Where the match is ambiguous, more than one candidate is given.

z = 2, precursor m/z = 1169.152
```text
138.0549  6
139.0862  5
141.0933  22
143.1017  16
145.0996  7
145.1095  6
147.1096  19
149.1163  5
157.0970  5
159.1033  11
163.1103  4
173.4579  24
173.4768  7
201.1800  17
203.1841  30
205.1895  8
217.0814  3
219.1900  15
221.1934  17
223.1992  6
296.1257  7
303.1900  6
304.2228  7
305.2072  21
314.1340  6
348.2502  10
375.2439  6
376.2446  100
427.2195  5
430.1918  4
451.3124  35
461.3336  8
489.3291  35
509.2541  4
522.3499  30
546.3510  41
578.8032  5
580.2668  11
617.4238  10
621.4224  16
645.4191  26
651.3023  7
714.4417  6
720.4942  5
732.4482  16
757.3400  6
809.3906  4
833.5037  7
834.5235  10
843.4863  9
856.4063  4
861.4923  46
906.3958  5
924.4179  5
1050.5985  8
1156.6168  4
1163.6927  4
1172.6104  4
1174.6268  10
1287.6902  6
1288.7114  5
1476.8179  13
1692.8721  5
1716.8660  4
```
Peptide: [+304.2054]-AIGVSEPSEISENVVAK[+304.2054] (confidence 99%)
Modifications: an iTRAQ 8-plex tag on the N-terminus and an iTRAQ 8-plex tag on K17; Chemical formula: C88[13C]14H173N25[15N]2O34; Calculated monoisotopic mass: 2336.3049 Da; Observed mass: 2336.289 Da; Specificity: one end was not made by the enzyme; Order not shown by the fragments: P7-E9, S11-E12
Peak identities: 451.3124 (y1); 522.3499 (y2); 621.4224 (y3); 720.4942 (y4); 834.5235 (y5); 1050.5985 (y7); 1163.6927 (y8); 1476.8179 (y11); 1692.8721 (y13); 376.2446 (b1); 489.3291 (b2); 546.3510 (b3); 645.4191 (b4); 732.4482 (b5); 861.4923 (b6); 1174.6268 (b9); 1287.6902 (b10); 1716.8660 (b14); 714.4417 (b5-H2O); 843.4863 (b6-H2O); 1156.6168 (b9-H2O); 348.2502 (a1); 461.3336 (a2); 617.4238 (a4); 157.0970 (internal GV); 217.0814 (internal SE); 314.1340 (internal SEP); 430.1918 (internal SENV); 305.2072 (tag ion)

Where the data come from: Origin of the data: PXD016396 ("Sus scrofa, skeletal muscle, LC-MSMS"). Species: Sus scrofa domesticus. Sample conditions: run type: fraction series; strain: Duroc x Landrace x Large White crossbred; material: longissimus dorsi skeletal muscle; multiplexed diets: control (1.31% lysine), lysine deficiency (0.83% lysine), lysine rescue, pooled reference; fraction: 10. Protease: trypsin. Instrument and fragmentation method: Orbitrap Fusion, HCD.